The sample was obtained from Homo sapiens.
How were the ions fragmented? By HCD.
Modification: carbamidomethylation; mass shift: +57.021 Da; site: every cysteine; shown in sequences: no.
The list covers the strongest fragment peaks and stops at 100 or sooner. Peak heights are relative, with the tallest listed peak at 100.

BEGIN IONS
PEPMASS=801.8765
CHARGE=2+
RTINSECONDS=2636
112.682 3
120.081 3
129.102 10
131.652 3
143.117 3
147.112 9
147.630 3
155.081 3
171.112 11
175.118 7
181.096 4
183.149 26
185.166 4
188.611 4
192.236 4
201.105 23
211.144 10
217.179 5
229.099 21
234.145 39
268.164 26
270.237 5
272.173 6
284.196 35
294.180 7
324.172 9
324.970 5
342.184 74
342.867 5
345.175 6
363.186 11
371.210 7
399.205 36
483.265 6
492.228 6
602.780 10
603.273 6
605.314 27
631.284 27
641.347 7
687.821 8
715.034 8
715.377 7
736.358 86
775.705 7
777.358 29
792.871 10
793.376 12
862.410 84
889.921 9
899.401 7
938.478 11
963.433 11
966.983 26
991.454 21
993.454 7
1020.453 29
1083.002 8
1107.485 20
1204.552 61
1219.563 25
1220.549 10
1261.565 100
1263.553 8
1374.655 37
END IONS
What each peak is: 129.102 y1-H2O | 143.117 int. LG-CO | 147.112 y1 | 155.081 int. GP | 171.112 int. LG | 183.149 int. PL-CO | 201.105 a2 | 211.144 int. PL | 229.099 b2 | 234.145 y2 | 268.164 int. PLG | 324.172 b3-H2O | 342.184 b3 | 345.175 y3-H2O | 363.186 y3 | 371.210 a4 | 399.205 b4 | 492.228 y4 | 602.780 y11²⁺ | 605.314 y5 | 631.284 y12²⁺ | 687.821 y13²⁺ | 736.358 y14²⁺ | 777.358 y7 | 792.871 precursor-H2O²⁺ | 793.376 precursor-NH3²⁺ | 963.433 y8 | 1020.453 y9 | 1107.485 y10 | 1204.552 y11 | 1261.565 y12 | 1374.655 y13
Peptide call: MPLGPSGWGDLEESK
Est. probability: 99%
Chemical formula: C70H107N17O24S; Theoretical neutral mass: 1601.7396 Da; Error: -0.7 ppm; Bonds covered: 13 of 14; Organism: Homo sapiens; Precursor neutral mass: 1601.738 Da